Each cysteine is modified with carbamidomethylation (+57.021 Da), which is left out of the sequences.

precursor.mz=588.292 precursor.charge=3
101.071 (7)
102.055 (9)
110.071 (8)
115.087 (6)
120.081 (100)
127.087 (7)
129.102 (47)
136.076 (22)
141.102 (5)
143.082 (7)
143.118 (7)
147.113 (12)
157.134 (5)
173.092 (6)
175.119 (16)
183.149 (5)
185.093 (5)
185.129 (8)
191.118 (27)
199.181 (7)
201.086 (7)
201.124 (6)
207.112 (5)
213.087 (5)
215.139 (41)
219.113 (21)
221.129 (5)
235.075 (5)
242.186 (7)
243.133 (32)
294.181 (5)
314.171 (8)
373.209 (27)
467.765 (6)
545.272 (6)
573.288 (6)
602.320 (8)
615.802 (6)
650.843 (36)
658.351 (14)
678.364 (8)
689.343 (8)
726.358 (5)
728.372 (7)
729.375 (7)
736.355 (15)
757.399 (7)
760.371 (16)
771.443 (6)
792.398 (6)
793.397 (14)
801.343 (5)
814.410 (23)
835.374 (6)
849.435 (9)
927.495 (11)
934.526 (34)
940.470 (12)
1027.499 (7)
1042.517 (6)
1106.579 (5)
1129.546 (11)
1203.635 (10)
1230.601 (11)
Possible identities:
* FAEDPPGSLLYNFHR (secure)
Modified residues: none
Molecular formula: C82H115N21O23
Calculated mass: 1761.8475 Da
Matched intensity: 38%
Bonds covered: 9 of 14
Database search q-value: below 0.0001
From protein: Uncharacterized protein (RL1941, Q1MHX6)
Position in protein: 110-124
Organism: Rhizobium johnstonii
Stretches of unproven order: F1-A2, E3-D4, G7-S8, N12-H14
Peak labels: immonium E 102.055, immonium H 110.071, immonium F 120.081, immonium Y 136.076, y1 175.119, a2 191.118, b2 219.113, y9-NH3++ 545.272, y4 573.288, y10++ 602.320, y11++ 650.843, y5 736.355, b8 801.343, y6 849.435, b10 1027.499, y9 1106.579, y10 1203.635
Likely co-fragmented peptide: LEAAFTSDLGGYDKFK [z=3] - y1 147.113, b2 243.133, y2 294.181, b3 314.171, y7 814.410, y8 927.495, y9 1042.517, y10 1129.546, y11 1230.601

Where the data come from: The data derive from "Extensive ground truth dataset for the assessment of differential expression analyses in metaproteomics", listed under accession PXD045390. The digest was prepared with trypsin. Note that the data were acquired on Orbitrap Exploris 480 with HCD fragmentation.